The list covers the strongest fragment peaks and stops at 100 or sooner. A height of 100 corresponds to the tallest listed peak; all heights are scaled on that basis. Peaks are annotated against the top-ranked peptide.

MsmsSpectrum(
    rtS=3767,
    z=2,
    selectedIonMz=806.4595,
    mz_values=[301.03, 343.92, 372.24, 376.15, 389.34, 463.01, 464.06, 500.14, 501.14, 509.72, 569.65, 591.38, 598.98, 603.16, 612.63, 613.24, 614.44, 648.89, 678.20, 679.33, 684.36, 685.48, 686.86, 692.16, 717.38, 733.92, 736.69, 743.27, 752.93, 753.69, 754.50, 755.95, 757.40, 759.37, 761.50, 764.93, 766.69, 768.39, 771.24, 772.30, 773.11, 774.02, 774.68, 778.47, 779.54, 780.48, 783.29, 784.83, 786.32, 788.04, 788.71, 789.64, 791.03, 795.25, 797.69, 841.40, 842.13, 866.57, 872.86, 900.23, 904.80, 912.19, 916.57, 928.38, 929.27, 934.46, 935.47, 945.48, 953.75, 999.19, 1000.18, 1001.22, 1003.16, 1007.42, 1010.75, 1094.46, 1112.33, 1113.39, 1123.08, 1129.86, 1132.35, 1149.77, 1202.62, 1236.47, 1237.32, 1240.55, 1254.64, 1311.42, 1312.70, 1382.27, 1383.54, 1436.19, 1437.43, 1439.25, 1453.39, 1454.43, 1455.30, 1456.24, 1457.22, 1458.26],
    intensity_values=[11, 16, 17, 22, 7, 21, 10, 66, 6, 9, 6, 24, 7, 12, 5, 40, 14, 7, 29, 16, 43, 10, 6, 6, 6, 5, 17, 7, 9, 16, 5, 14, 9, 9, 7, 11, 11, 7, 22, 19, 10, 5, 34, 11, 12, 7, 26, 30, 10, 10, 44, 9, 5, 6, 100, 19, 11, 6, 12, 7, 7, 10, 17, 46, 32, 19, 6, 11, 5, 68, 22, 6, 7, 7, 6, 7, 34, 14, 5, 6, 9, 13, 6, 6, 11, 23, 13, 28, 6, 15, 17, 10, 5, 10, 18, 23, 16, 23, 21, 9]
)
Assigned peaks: 376.15 (y1 +K(+229.16)); 463.01 (y2 +S); 591.38 (y3 +Q); 678.20 (y4 +S); 841.40 (y5 +Y); 928.38 (y6 +S); 999.19 (y7 +A); 1112.33 (y8 +L); 1240.55 (y9 +Q); 1311.42 (y10 +A); 301.03 (b1 +(+229.16)-A); 372.24 (b2 +A); 500.14 (b3 +Q); 613.24 (b4 +L); 684.36 (b5 +A); 771.24 (b6 +S); 934.46 (b7 +Y); 1236.47 (b10 +SQS); 1094.46 (y8-H2O); 1132.35 (b9-NH3); 343.92 (a2); 743.27 (a6); 797.69 (p-H2O++); 501.14 (b3 13C); 679.33 (y4 13C); 685.48 (b5 13C); 929.27 (y6 13C); 935.47 (b7 13C); 1000.18 (y7 13C); 1113.39 (y8 13C)
Matches:
#1 (+229.16)-AAQLASYSQSK(+229.16) (secure, 99%)
Mods: a TMT 6/10/11-plex tag on the N-terminus and a TMT 6/10/11-plex tag on K11; Mass error: +0.7 ppm; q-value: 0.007

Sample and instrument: The study covers Homo sapiens and Mus musculus. The sample: material: hippocampus; tmt channels: Ubqln2 knockout and wild type littermates mixed; method: TMT10-plex SPS-MS3, Orbitrap Fusion; fraction: 12. Digestion: trypsin. Fragmented using CID. MS2 resolution: low (0.5 m/z tolerance).